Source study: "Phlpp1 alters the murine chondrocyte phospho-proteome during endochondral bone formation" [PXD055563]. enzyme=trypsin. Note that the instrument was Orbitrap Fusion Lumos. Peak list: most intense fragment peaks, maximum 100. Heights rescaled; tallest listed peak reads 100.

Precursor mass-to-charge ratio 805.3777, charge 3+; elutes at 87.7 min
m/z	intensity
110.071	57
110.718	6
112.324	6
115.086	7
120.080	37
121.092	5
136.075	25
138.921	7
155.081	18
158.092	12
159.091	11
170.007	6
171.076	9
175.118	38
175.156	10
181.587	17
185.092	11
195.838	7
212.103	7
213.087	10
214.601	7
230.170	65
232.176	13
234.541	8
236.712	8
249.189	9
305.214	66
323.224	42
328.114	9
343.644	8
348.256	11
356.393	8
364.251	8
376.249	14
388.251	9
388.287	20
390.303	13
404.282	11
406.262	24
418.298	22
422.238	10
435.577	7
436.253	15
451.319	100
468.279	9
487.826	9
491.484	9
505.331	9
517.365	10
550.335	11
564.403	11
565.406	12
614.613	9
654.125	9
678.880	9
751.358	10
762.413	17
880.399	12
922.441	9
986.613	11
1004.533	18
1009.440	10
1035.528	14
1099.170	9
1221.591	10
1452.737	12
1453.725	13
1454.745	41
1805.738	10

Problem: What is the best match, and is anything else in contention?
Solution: [TMTpro]-MAEDEESPGELC[Carbamidomethyl]PDVLYR [confident, 99%]

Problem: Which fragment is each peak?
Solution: 305.21 [cleaved tag]; 175.12 [y1]; 136.08 [immonium Y]; 762.41 [y6]; 436.25 [b1]; 1035.53 [y8]; 158.09 [y1-NH3]; 880.40 [b5]; 550.34 [y4]; 1221.59 [y10]; 1009.44 [b6]; 751.36 [b4]; 922.44 [y7]

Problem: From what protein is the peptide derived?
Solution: Protein misato homolog 1 (Msto1, Q2YDW2), residues 35 to 52.

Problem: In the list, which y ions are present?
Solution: y1, y4, y6, y7, y8 and y10.

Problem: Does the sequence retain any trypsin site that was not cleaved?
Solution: No, none.

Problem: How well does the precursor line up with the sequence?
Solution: Calculated m/z 805.3773 implies an error of +0.4 ppm.